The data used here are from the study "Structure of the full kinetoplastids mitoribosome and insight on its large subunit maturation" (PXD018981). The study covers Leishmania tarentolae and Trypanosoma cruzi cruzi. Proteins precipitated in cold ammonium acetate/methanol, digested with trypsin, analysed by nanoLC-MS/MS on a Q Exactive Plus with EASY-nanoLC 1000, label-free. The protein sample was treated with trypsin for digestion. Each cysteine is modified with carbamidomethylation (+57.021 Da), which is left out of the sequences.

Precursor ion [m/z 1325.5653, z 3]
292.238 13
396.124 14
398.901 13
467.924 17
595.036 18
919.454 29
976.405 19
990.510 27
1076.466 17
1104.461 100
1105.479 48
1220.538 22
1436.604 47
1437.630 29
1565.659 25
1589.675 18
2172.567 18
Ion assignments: {"919.454": "y9", "1220.538": "y12 +DDA", "1436.604": "y14 +SE", "1565.659": "y15 +E", "976.405": "b8", "1104.461": "b10 +GA", "1076.466": "a10"}
Leading candidate: VREGEEM[Oxidation]EGAPQTSATTSETSGSAESEDDAGATDSEIAR (uncertain)
Neutral mass: 3973.674 Da